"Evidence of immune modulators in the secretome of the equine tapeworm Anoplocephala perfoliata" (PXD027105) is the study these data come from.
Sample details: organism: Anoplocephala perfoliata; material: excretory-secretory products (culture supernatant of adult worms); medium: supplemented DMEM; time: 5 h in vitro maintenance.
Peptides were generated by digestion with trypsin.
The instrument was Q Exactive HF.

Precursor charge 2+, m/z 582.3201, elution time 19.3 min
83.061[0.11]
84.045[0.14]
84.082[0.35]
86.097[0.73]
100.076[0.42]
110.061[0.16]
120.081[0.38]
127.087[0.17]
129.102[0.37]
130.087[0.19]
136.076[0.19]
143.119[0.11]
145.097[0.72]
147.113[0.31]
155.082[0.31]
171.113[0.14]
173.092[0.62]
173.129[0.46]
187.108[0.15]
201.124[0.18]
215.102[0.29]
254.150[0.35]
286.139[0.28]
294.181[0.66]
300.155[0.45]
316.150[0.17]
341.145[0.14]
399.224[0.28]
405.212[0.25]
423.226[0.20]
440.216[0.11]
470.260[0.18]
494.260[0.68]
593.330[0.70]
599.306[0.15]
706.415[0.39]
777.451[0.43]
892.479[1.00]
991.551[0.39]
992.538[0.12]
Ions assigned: imm. E-H2O at 84.045; imm. K-NH3 at 84.082; imm. L/I at 86.097; imm. F at 120.081; y(1)-H2O at 129.102; y(1)-NH3 at 130.087; internal VA-CO at 143.119; a(2) at 145.097; y(1) at 147.113; b(2)-H2O at 155.082; internal VA at 171.113; b(2) at 173.092; internal TV-CO at 173.129; internal VD-CO at 187.108; internal TV at 201.124; internal VD at 215.102; b(3)-H2O at 254.150; internal VDA at 286.139; y(2) at 294.181; internal DAI at 300.155; internal TVD at 316.150; internal VDAI at 399.224; y(3)-H2O at 405.212; y(3) at 423.226; b(5)-H2O at 440.216; y(4) at 494.260; y(5) at 593.330; y(6) at 706.415; y(7) at 777.451; y(8) at 892.479; y(9) at 991.551
Ranked matches:
  ATVDAIVAEFK (99%)
Modifications: none
Theoretical neutral mass: 1162.6234 Da
Precursor mass error: +1.9 ppm
Backbone bonds with an ion: 9 of 10
Neutral mass: 1162.626 Da